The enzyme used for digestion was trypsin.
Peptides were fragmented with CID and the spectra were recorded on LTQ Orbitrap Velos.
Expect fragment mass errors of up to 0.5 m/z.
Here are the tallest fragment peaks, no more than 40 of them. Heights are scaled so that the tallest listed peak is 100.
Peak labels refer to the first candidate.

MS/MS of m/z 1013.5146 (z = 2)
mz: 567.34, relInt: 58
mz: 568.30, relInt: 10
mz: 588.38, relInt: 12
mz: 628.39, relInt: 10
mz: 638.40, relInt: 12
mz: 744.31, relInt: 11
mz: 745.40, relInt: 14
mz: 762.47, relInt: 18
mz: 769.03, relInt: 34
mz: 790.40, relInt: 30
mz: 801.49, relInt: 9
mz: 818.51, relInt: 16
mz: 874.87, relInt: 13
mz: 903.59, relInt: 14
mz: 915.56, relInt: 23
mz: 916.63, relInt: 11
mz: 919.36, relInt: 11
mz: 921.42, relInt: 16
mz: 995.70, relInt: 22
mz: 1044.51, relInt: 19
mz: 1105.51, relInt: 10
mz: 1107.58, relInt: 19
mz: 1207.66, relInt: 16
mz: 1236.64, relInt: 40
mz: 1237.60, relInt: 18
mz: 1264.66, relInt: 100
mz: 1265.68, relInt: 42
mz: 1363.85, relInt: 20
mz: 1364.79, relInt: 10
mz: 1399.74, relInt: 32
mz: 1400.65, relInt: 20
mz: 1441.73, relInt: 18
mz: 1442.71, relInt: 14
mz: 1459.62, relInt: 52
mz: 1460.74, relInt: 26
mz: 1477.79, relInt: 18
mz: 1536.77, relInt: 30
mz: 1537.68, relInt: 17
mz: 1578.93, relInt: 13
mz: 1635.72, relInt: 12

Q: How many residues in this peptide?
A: Peptide length = 20 residues.

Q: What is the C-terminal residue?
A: The residue is lysine (K).

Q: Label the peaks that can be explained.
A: y5 at 567.34, y6 +A at 638.40, y7 +Y at 801.49, y9 +GG at 915.56, y10 +E at 1044.51, y11 +Y at 1207.66, y12 +G at 1264.66, y13 +V at 1363.85, y14 +N at 1477.79, y15 +T at 1578.93, y15²⁺ at 790.40, y18²⁺ +VGA at 903.59, b8 at 762.47, b15 at 1459.62, b8-H2O at 744.31, b8-NH3 at 745.40, b15-H2O at 1441.73, b17-H2O at 1635.72, y5 isotope at 568.30, y9 isotope at 916.63, y12 isotope at 1265.68, y13 isotope at 1364.79, b15-H2O isotope at 1442.71

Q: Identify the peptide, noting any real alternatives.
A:
  YGVGATNVGYEGGYAPPLIK [99%]